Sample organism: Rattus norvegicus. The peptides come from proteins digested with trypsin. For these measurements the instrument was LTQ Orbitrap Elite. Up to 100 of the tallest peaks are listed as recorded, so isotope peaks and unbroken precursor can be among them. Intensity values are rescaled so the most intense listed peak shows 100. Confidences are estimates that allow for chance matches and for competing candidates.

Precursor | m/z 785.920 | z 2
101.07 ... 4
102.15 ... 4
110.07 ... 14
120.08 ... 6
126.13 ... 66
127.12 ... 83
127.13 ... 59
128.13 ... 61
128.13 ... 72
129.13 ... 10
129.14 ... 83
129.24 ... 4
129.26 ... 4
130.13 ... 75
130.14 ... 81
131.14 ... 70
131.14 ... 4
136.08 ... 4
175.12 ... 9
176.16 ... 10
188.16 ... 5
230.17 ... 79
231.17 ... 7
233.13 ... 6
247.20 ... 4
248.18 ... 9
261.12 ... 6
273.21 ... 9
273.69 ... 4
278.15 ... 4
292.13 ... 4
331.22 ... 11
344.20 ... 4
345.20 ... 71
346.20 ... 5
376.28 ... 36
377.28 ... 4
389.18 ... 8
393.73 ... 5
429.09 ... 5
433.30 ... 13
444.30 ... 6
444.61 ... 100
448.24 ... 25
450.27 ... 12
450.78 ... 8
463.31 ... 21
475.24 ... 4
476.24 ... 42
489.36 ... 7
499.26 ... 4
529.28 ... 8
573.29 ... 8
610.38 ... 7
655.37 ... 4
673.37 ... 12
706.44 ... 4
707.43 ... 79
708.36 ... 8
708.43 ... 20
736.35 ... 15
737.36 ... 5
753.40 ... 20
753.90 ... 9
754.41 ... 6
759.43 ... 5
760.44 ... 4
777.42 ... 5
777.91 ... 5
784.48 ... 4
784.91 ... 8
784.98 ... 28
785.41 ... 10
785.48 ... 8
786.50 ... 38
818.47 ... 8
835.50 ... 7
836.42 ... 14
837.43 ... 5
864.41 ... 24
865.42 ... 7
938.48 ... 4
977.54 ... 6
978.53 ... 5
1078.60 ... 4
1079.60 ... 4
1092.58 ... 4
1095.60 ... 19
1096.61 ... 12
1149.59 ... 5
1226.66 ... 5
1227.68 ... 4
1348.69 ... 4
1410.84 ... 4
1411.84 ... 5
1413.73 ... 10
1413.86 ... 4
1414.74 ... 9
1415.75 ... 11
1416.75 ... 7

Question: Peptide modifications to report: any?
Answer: Yes, report a TMT 6/10/11-plex tag on the N-terminus and a TMT 6/10/11-plex tag on K9.

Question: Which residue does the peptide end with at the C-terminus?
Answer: Lysine, K.

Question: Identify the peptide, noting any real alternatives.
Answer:
1) [TMT6plex]-DMPYQPFSK[TMT6plex] 99%

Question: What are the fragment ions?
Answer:
y1: 376.28
y2: 463.31
y3: 610.38
y4: 707.43
y7: 1095.60
b1: 345.20
b2: 476.24
b3: 573.29
b4: 736.35
b5: 864.41
y5-NH3: 818.47
a2: 448.24
a4: 708.36
a5: 836.42
internal PY-CO: 233.13
internal PY: 261.12
internal YQ: 292.13
internal PYQ: 389.18
immonium Q: 101.07
immonium F: 120.08
immonium Y: 136.08
tag ion: 230.17
tag reporter: 126.13
tag reporter: 127.12
tag reporter: 127.13
tag reporter: 128.13
tag reporter: 128.13
tag reporter: 129.13
tag reporter: 129.14
tag reporter: 130.13
tag reporter: 130.14
tag reporter: 131.14
tag reporter: 131.14
tag ion iso1: 231.17
b1 iso1: 346.20
y1 iso1: 377.28
y4 iso1: 708.43
b4 iso1: 737.36
a5 iso1: 837.43
b5 iso1: 865.42
y7 iso1: 1096.61

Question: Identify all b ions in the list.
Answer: b1, b2, b3, b4 and b5.

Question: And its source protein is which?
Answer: Eukaryotic translation initiation factor 3 subunit D (Eif3d, Q6AYK8), residues 27 to 35 (other genes whose proteins hold it: 1).